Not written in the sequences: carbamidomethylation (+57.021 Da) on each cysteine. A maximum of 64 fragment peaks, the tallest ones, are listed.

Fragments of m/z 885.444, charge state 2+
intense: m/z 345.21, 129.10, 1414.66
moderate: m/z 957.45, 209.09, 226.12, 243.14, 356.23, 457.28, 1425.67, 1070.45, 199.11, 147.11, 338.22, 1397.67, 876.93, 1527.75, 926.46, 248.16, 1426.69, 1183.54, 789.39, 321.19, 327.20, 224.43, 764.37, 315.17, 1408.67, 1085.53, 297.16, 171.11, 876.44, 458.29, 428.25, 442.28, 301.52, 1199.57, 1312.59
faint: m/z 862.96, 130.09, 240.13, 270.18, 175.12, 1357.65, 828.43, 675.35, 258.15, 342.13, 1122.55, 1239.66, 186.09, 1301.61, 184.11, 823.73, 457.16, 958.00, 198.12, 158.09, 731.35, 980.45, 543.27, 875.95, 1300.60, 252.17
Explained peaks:
y3+ 345.21
y1-H2O+ 129.10
y13+ 1414.66
b2-NH3+ 226.12
b2+ 243.14
b3+ 356.23
b13+ 1425.67
internal-PT 199.11
y1+ 147.11
b3-H2O+ 338.22
a13+ 1397.67
p-NH3++ 876.93
y14+ 1527.75
y8+ 926.46
y2+ 248.16
y7+ 789.39
y3-H2O+ 327.20
y14++ 764.37
b13-NH3+ 1408.67
internal-LG 171.11
p-H2O++ 876.44
y4+ 458.29
y10+ 1199.57
b12+ 1312.59
y1-NH3+ 130.09
y12+ 1357.65
y15++ 828.43
y6+ 675.35
y11+ M+1 1301.61
b7+ 731.35
y11+ 1300.60
Putative IDs:
1. NKLGGTCLHNGCIPTK (almost certain)
Modified residues: only the fixed ones; Elemental formula: C73H124N24O23S2; Monoisotopic mass: 1768.8713 Da; Explained intensity: 63%; Source protein: Dihydrolipoyl dehydrogenase (lpdA, A0ABY6I409); Residues: 40-55; Species: Streptomyces peucetius; Measured neutral mass: 1768.873 Da

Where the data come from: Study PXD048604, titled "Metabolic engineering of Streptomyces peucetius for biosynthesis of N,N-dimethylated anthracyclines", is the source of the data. The biological material was derived from Streptomyces peucetius subsp. caesius. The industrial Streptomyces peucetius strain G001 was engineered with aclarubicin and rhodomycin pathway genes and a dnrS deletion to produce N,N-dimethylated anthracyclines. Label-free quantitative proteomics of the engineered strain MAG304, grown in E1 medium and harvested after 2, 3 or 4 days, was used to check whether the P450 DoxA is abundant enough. The sample was digested using trypsin. Instrument = Q Exactive HF; fragmentation = HCD.